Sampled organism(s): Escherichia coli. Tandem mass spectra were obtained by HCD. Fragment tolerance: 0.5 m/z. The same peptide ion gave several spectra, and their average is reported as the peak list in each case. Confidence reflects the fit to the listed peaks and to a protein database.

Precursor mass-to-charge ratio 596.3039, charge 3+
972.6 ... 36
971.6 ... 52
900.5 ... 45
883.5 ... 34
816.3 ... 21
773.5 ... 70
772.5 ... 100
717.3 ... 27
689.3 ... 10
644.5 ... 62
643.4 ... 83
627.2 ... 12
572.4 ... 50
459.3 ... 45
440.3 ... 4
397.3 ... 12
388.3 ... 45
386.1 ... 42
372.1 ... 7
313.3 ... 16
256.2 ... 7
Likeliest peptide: N(+0.98)SEAAWGVAQEAIAIGAK (strong)
Mods: deamidation on N1
Chemical formula: C78H123N21O27
Backbone bonds with an ion: 8 of 17
From protein: Uncharacterized protein YccU (yccU, P75874)
Location: 79-96
Residues the ladder does not order: N1-G7, I15-K18
Fragment annotation: 388.3 [y4], 459.3 [y5], 572.4 [y6], 643.4 [y7], 772.5 [y8], 900.5 [y9], 971.6 [y10], 717.3 [b7], 816.3 [b8], 313.3 [y7-H2O^2], 386.1 [b4-NH3], 689.3 [a7], 972.6 [y10 M+1]